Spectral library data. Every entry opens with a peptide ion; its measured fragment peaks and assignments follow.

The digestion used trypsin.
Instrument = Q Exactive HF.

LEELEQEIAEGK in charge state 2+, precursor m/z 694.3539
215.139; 100 a2 | 243.134; 83 b2 | 129.102; 72 y1-H2O | 404.214; 43 y4 | 204.134; 38 y2 | 272.171; 36 | 746.383; 26 | 189.086; 26 | 372.175; 24 b3 | 217.081; 24
136.076; 23 | 517.299; 23 y5 | 197.128; 22 | 784.456; 21 | 175.119; 20 | 258.109; 19 int(EQ) | 354.168; 19 b3-H2O | 903.440; 17 y8 | 120.081; 17 | 315.167; 16 y3-H2O
240.098; 16 int(EQ-H2O) | 371.192; 15 int(LEQ) | 187.144; 15 | 147.113; 14 y1 | 333.177; 14 y3 | 757.373; 14 y7-NH3 | 646.336; 13 y6 | 397.210; 13 | 259.093; 12 int(EE) | 241.081; 12 int(EE-H2O)
187.108; 12 y2-NH3 | 187.071; 12 int(EG) | 169.134; 11 | 183.149; 11 | 1086.553; 11 | 999.551; 11 | 126.055; 11 | 186.124; 10 y2-H2O | 500.233; 10 int(ELEQ) | 482.222; 10
Reliability: 0.99

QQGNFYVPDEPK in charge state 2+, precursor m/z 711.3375
129.102; 100 y1-H2O | 244.165; 100 y2 | 585.287; 90 y5 | 136.076; 81 Imm-Y | 355.199; 36 y3-H2O | 240.098; 34 b2-NH3 | 558.230; 32 b5-NH3 | 342.130; 32 int(PDE) | 147.113; 30 y1 | 129.066; 25
120.081; 25 Imm-F | 173.129; 23 | 226.155; 22 y2-H2O | 175.119; 20 | 130.086; 18 y1-NH3 | 213.088; 16 int(PD) | 252.110; 16 | 249.159; 16 | 240.135; 16 | 146.093; 15
366.141; 15 | 720.298; 15 | 212.103; 14 | 303.178; 14 | 699.370; 14 | 239.114; 13 b2-H2O | 819.367; 13 b7-H2O | 411.164; 13 b4-NH3 | 169.097; 13 | 684.359; 13 y6
172.072; 12 int(GN) | 792.390; 12 | 159.091; 12 | 373.211; 11 y3 | 847.419; 11 y7 | 141.102; 11 | 383.165; 11 | 201.123; 10 | 226.119; 10 | 675.310; 10
Reliability: 0.99

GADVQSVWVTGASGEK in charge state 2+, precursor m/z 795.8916
129.102; 100 y1-H2O | 244.092; 68 b3 | 649.313; 57 y7 | 934.456; 45 y9 | 120.081; 39 | 136.076; 38 | 187.107; 33 int(SV) | 548.269; 33 y6 | 159.092; 29 Imm-W | 175.120; 29
315.168; 28 y3-H2O | 420.210; 28 y4 | 748.390; 28 y8 | 343.160; 24 b4 | 129.066; 24 b2 | 217.038; 22 | 169.135; 21 | 1121.569; 19 | 302.839; 18 | 198.086; 17
373.190; 17 int(SVW) | 130.087; 17 y1-NH3 | 333.176; 16 y3 | 297.158; 16 | 1033.536; 15 y10 | 171.114; 15 | 1604.837; 14 | 908.127; 14 | 186.088; 14 | 127.087; 14
143.118; 14 | 136.958; 14 | 229.118; 14 | 1324.204; 13 | 201.125; 13 int(VT) | 226.119; 12 | 142.998; 12 | 215.140; 12 | 281.135; 12 | 130.064; 11
Reliability: 0.99

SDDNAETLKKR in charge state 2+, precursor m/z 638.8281
175.119; 100 y1 | 645.443; 99 y5 | 774.484; 92 y6 | 129.103; 81 | 845.524; 73 y7 | 203.066; 62 b2 | 157.061; 52 | 303.212; 50 y2 | 431.309; 44 y3 | 318.094; 42 b3
544.396; 39 y4 | 175.072; 33 a2 | 230.077; 25 int(DN) | 158.093; 22 y1-NH3 | 959.567; 22 y8 | 503.176; 21 b5 | 217.397; 20 | 244.166; 20 | 185.056; 20 b2-H2O | 409.168; 19
300.083; 17 b3-H2O | 272.172; 17 | 257.198; 16 int(KK) | 1074.582; 15 y9 | 756.482; 15 y6-H2O | 537.805; 14 y9^2+ | 486.146; 12 b5-NH3 | 1057.565; 11 y9-NH3 | 369.104; 11 | 856.096; 11
415.108; 11 b4-NH3 | 156.077; 11 | 345.106; 10 int(DDN) | 512.542; 10 | 414.277; 10 y3-NH3 | 353.112; 10 | 213.087; 9 | 480.286; 9 y8^2+ | 136.061; 9 | 131.082; 9
Reliability: 0.99